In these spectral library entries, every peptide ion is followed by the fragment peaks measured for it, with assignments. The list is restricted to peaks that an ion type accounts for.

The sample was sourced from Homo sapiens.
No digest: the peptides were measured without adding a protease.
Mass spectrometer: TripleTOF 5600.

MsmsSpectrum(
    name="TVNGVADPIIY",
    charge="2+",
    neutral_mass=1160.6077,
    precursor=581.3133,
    msms=[
    (136.075, 452, "imm(Y)"),
    (182.083, 674, "y1"),
    (201.119, 294, "b2"),
    (271.138, 442, "internal VNG"),
    (295.164, 999, "y2"),
    (354.178, 268, "b4-H2O"),
    (372.190, 205, "b4"),
    (397.212, 369, "internal ADPI"),
    (443.270, 360, "a5"),
    (471.262, 246, "b5"),
    (505.306, 320, "y4"),
    (524.301, 500, "b6-H2O"),
    (620.334, 186, "y5"),
    (639.313, 641, "b7-H2O"),
    (657.318, 271, "b7"),
    (736.388, 192, "b8-H2O"),
    (754.393, 207, "b8"),
    (839.480, 295, "a9"),
    (849.443, 211, "b9-H2O"),
    (867.459, 517, "b9"),
    (962.532, 259, "b10-H2O"),
    (980.550, 313, "b10")
]
)
Confidence: 0.99

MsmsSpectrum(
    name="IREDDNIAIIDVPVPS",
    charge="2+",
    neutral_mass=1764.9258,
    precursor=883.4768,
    msms=[
    (203.101, 395, "y2"),
    (399.230, 84, "b3"),
    (464.217, 51, "b8 2+"),
    (520.773, 26, "b9 2+"),
    (629.290, 98, "b5"),
    (724.355, 37, "b13-NH3 2+"),
    (743.341, 120, "b6"),
    (822.426, 47, "b15-NH3 2+"),
    (828.436, 55, "a7"),
    (856.426, 57, "b7"),
    (899.475, 125, "a8"),
    (927.454, 176, "b8"),
    (1012.557, 70, "a9"),
    (1023.534, 30, "b9-NH3"),
    (1040.562, 283, "b9"),
    (1153.651, 82, "b10"),
    (1250.619, 32, "b11-H2O"),
    (1268.664, 999, "b11"),
    (1339.728, 54, "a12"),
    (1367.730, 539, "b12")
]
)
Confidence: 0.99